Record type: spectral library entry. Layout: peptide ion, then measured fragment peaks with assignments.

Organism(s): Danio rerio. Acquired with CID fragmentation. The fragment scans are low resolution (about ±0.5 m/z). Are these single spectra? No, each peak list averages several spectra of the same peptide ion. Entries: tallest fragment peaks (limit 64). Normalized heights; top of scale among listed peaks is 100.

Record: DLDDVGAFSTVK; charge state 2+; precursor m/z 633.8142
201.0	9	?
229.0	8	?
344.2	7	b3
347.4	9	y3
434.4	34	y4
445.2	5	?
459.2	13	b4
507.2	5	?
530.4	11	?
540.2	10	b5-H2O
546.2	7	?
557.4	24	?
558.4	48	b5
559.4	12	b5 iso1
560.2	7	?
581.4	24	y5
582.4	9	y5 iso1
588.6	6	?
596.2	6	?
607.2	7	?
611.4	7	?
614.8	5	?
615.4	9	b6
615.8	20	?
616.4	18	?
617.2	14	?
620.4	13	?
621.2	13	?
623.2	11	?
623.8	9	?
624.4	5	?
624.8	26	precursor-H2O++
625.4	12	?
625.8	18	?
626.6	10	?
627.2	11	?
627.6	7	?
628.0	9	?
628.4	16	?
628.8	5	?
629.4	7	?
652.4	14	y6
653.4	7	y6 iso1
673.4	7	?
686.2	13	b7
708.8	12	?
709.4	100	y7
710.4	37	y7 iso1
711.4	13	?
714.0	14	?
727.6	10	?
756.6	8	?
808.6	12	y8
809.6	7	y8 iso1
833.4	24	b8
834.4	9	b8 iso1
902.4	6	b9-H2O
920.4	12	b9
921.4	8	b9 iso1
923.6	9	y9
1038.6	38	y10
1039.6	17	y10 iso1
1040.6	5	?
1120.6	6	b11
Confidence: very strong

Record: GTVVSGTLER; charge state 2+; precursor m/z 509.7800
240.0	19	b3-H2O
258.0	7	b3
304.2	10	y2
328.6	6	?
329.2	9	a4
339.2	5	b4-H2O
357.2	20	b4
358.2	5	b4 iso1
417.2	7	y3
418.2	6	?
421.8	10	?
422.2	5	?
426.2	19	b5-H2O
427.2	5	b5-H2O iso1
430.2	5	?
430.8	12	y8++
431.2	7	?
443.6	13	?
444.2	22	b5
445.2	6	b5 iso1
461.2	5	?
478.8	9	?
479.4	5	?
481.4	5	?
483.2	6	b6-H2O
487.2	5	?
489.2	5	?
490.8	5	?
491.8	13	?
492.4	6	?
493.2	7	?
493.8	5	?
496.6	8	?
497.0	8	?
499.2	7	?
500.2	8	?
500.8	100	precursor-H2O++
501.2	45	?
501.8	26	?
502.2	13	?
502.6	23	?
503.6	7	?
504.2	7	?
505.2	6	?
518.4	9	y4
556.8	6	?
557.4	7	?
574.2	5	?
575.4	57	y5
576.4	17	y5 iso1
577.4	5	?
584.4	5	b7-H2O
644.4	12	y6-H2O
645.4	6	?
647.4	7	?
662.4	72	y6
663.4	25	y6 iso1
664.4	7	?
697.4	7	b8-H2O
715.4	6	b8
743.4	9	y7-H2O
761.4	29	y7
762.4	12	y7 iso1
860.6	5	y8
Confidence: very strong

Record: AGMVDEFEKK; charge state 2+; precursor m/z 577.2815
203.0	12	?
215.0	15	?
257.2	9	y2-H2O
258.2	10	y2-NH3
260.0	16	b3
275.0	27	?
331.2	14	a4
359.2	9	b4
398.2	9	?
447.8	25	y7++
448.2	14	?
456.2	10	b5-H2O
473.2	11	?
474.2	17	b5
475.2	9	?
513.2	45	y8++
513.8	27	?
514.2	17	?
516.2	10	?
518.2	10	?
521.2	11	?
533.2	10	?
541.2	13	?
541.8	30	y9++
542.2	13	?
542.8	11	?
543.2	10	?
551.4	27	y4
552.2	14	?
553.8	11	?
554.6	12	?
555.2	14	?
559.6	16	?
565.8	14	?
566.8	14	?
567.8	10	?
568.2	18	precursor-H2O++
568.8	20	?
571.8	15	?
572.4	9	?
603.2	9	b6
650.8	10	?
662.4	29	y5-H2O
663.4	11	y5-H2O iso1
680.4	71	y5
681.4	27	y5 iso1
682.4	9	?
732.4	9	b7-H2O
777.4	17	y6-H2O
778.4	12	?
781.4	9	?
795.4	100	y6
796.4	58	y6 iso1
797.4	10	?
862.2	9	?
876.4	9	?
877.4	10	?
879.4	27	b8
880.4	12	b8 iso1
894.4	52	y7
895.4	25	y7 iso1
896.0	16	?
1007.6	11	b9
1025.6	17	y8
Confidence: very strong